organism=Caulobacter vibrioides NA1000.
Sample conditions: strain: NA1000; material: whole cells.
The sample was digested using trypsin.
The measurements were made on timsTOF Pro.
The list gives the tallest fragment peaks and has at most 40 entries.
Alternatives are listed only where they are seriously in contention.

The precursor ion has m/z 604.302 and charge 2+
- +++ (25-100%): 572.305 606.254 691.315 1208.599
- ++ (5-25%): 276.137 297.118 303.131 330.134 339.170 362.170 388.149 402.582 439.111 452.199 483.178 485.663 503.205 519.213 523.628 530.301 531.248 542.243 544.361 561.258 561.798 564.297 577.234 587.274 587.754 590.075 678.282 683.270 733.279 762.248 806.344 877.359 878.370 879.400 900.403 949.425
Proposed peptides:
  KM(ox)DGETGAAAIK (prob. 0.90)
Calculated monoisotopic mass: 1206.5914 Da
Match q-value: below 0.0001
Taxon: Caulobacter vibrioides
Order not shown by the fragments: K1-M2, D3-E5, G7-A8, A10-I11
Ion assignments:
m/z 276.137: b2 +KM(ox)
m/z 577.234: b5 +DGE
m/z 678.282: b6 +T
m/z 806.344: b8 +GA
m/z 877.359: b9 +A
m/z 531.248: b11²⁺ +AI
m/z 572.305: parent-CH4SO²⁺